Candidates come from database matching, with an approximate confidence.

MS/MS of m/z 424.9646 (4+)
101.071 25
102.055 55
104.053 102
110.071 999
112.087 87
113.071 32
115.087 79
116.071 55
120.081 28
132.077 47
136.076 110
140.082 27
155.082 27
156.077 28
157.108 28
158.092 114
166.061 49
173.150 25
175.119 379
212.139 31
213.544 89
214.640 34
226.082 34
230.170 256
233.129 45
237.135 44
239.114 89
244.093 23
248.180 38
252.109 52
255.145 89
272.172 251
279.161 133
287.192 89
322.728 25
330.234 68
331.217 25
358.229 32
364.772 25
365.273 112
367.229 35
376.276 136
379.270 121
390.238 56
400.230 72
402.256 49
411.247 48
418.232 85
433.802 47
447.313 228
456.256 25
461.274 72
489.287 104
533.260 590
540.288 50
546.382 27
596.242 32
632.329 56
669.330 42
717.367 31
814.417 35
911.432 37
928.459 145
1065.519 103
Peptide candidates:
#1 (tmt)-GMDVHNQEERPR (0.99)
Mods: a TMT 6/10/11-plex tag on the N-terminus; Chemical formula: C66[13C]4H114N23[15N]O23S; Theoretical neutral mass: 1695.8314 Da; Precursor error: -1.2 ppm; Taxon: Homo sapiens; Precursor neutral mass: 1695.829 Da; Order not shown by the fragments: Q7-E8
What each peak is: [(175.119, "y1 +R"), (272.172, "y2 +P"), (214.640, "y3^2 +R"), (279.161, "y4^2 +E"), (814.417, "y6 +QE"), (928.459, "y7 +N"), (1065.519, "y8 +H"), (287.192, "b1 +(tmt)-G"), (418.232, "b2 +M"), (533.260, "b3 +D"), (632.329, "b4 +V"), (157.108, "y1-H2O"), (158.092, "y1-NH3"), (255.145, "y2-NH3"), (411.247, "y3-NH3"), (540.288, "y4-NH3"), (669.330, "y5-NH3"), (911.432, "y7-NH3"), (390.238, "a2"), (237.135, "int(VH)"), (252.109, "int(HN)"), (101.071, "imm Q"), (102.055, "imm E"), (104.053, "imm M"), (110.071, "imm H"), (112.087, "imm R-NH3"), (230.170, "cleaved tag")]

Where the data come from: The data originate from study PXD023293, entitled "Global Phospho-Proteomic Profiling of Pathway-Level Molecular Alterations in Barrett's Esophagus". organism=Homo sapiens. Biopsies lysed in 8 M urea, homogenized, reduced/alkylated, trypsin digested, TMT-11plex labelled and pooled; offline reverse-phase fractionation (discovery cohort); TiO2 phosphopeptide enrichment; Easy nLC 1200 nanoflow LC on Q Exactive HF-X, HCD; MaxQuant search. Sample details: material: esophageal biopsy; multiplexed: Barrett's esophagus, paired adjacent normal and non-Barrett's control biopsies. enzyme=trypsin. These spectra were measured on Q Exactive HF-X. The software merged each recognised isotope cluster into one peak at charge 1.